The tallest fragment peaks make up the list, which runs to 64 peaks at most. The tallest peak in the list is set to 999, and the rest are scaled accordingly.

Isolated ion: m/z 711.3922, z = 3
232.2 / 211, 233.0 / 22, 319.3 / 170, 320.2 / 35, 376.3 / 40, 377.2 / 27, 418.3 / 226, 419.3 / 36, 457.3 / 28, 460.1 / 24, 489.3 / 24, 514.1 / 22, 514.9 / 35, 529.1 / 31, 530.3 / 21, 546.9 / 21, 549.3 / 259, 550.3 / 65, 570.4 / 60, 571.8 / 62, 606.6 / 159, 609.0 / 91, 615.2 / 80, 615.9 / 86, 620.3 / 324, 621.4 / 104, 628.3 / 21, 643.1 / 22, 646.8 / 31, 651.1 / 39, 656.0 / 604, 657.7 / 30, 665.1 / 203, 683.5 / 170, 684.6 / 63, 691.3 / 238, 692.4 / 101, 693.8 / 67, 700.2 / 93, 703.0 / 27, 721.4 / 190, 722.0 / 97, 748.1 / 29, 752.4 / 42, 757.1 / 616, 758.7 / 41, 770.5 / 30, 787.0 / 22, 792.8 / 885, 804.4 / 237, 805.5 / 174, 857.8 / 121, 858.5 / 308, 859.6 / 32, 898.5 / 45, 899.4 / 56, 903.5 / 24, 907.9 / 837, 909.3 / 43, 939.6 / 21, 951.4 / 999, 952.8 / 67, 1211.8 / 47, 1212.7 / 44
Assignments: {"y2 +GR": 232.2, "y3 +S": 319.3, "y4 +V": 418.3, "y5 +M": 549.3, "y6 +A": 620.3, "y7 +A": 691.3, "y8 +L": 804.4, "y9 +V": 903.5, "b2 +(+229.16)-QV": 457.3, "b3 +L": 570.4, "b4 +L": 683.5, "b5 +S": 770.5, "b9^2": 615.2, "b10^2 +V": 665.1, "b11^2 +L": 721.4, "b12^2 +A": 757.1, "b13^2 +A": 792.8, "b14^2 +M": 857.8, "b15^2 +V": 907.9, "b16^2 +S": 951.4, "y12-18^2": 609.0, "b9-18^2": 606.6, "b10-18^2": 656.0, "y4 iso1": 419.3, "y5 iso1": 550.3, "y6 iso1": 621.4, "b4 iso1": 684.6, "y7 iso1": 692.4}
Top hit: (+229.16)-QVLLSQEDSVLAAMVSGR - 0.99
PTMs: a TMT 6/10/11-plex tag on the N-terminus
Calculated monoisotopic mass: 2131.1510 Da
Precursor mass error: +1.8 ppm
Bonds covered: 12 of 17
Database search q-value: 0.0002
Protein: K+ channel tetramerization subfamily protein (PAPYR_6096, A0ABQ8ULB0)
Residues: 47-64
Protein's organism: Paratrimastix pyriformis
Order not fixed by the main ion series: Q1-V2, Q6-S9, G17-R18

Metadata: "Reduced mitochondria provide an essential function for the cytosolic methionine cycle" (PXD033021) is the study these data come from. This sample is of Paratrimastix pyriformis origin. The sample: material: cells; tmt channels: differential centrifugation subcellular fractions (LOPIT). The sample was digested using trypsin. MS instrument: Orbitrap Fusion | fragmentation: CID. MS2 resolution: low (0.5 m/z tolerance).